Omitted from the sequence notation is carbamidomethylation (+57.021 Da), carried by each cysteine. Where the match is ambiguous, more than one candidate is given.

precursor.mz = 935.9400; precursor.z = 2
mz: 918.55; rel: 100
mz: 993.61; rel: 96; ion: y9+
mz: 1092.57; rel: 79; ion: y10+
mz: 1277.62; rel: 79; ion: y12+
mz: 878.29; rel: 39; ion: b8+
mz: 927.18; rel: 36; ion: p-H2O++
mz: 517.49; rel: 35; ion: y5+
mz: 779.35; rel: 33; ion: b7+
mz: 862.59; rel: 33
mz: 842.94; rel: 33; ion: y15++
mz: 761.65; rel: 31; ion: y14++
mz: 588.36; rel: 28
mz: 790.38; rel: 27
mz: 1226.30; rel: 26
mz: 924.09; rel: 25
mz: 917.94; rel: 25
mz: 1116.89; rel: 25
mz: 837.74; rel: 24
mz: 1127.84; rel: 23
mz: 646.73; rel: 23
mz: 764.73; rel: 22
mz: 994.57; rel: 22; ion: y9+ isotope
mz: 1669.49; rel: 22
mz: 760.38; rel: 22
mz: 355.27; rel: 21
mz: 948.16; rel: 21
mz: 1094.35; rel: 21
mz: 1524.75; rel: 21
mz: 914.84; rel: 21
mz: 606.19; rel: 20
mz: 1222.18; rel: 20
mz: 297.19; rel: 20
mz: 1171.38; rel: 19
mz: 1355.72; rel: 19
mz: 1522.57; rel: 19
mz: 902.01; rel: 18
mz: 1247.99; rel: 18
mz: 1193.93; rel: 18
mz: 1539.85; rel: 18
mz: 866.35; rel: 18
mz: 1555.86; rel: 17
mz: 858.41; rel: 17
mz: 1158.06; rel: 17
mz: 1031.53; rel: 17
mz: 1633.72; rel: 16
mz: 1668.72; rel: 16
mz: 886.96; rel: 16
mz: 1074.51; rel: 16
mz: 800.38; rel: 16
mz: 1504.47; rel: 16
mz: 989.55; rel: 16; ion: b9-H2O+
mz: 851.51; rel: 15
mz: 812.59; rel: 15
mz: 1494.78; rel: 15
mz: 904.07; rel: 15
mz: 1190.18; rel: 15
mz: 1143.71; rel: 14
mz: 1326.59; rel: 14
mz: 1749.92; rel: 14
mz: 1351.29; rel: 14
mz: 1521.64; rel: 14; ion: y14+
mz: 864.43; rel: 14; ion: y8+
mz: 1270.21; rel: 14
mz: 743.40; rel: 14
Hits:
1. GEYDEGQVEAFESLLGK, almost certain, 99%
Precursor error: +1.2 ppm; Intensity explained: 33%; Bond coverage: 7 of 16; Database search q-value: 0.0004; Organism: Ceratopteris richardii; Order not fixed by the main ion series: G1-E2, D4-E5, G6-Q7, A10-E12, S13-K17

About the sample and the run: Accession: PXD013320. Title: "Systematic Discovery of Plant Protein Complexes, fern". The sample under study is from Ceratopteris richardii. Recorded for this sample: run type: fraction series; material: frond extract; extract: native extract, size exclusion chromatography. Proteolysis was carried out with trypsin. The instrument in this experiment was Orbitrap Fusion. Fragments were measured at unit resolution, so match them within 0.5 m/z.